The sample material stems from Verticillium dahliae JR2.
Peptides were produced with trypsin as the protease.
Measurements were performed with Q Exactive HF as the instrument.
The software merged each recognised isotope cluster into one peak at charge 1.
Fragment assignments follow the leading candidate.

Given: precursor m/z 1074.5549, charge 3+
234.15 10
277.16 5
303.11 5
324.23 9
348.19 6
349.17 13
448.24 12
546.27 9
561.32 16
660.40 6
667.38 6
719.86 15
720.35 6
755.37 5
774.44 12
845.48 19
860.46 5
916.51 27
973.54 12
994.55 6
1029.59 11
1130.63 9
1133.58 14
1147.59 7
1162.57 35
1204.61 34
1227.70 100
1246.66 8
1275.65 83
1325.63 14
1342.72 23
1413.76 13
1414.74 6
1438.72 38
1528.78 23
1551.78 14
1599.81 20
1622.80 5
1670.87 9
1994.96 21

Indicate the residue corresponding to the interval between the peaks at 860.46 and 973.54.
Gap 113.08: leucine or isoleucine (L/I), residue mass 113.08.

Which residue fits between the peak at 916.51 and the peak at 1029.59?
A difference of 113.08 is observed; it matches leucine or isoleucine (L/I), residue mass 113.08.

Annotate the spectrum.
y2 +SK: 234.15
y3 +D: 349.17
y4 +V: 448.24
y5 +L: 561.32
y6 +V: 660.40
y7 +N: 774.44
y8 +A: 845.48
y9 +A: 916.51
y10 +L: 1029.59
y12 +PT: 1227.70
y13 +D: 1342.72
y14 +A: 1413.76
y15 +D: 1528.78
y16 +A: 1599.81
y17 +A: 1670.87
b9: 860.46
b10 +L: 973.54
b11 +C[Carbamidomethyl]: 1133.58
b12 +A: 1204.61
b13 +A: 1275.65
b14 +Y: 1438.72
b14^2+: 719.86
b15 +L: 1551.78
b20: 1994.96
int YL: 277.16
int C[Carbamidomethyl]AA: 303.11
int AYL: 348.19

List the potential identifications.
IPVLGHADGLC[Carbamidomethyl]AAYLAADADPTLAANVLVDSK (0.98)

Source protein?
glutamate-5-semialdehyde dehydrogenase (VDGE_08587, A0A366NK16), residues 224 to 255 (other genes whose proteins hold it: 1).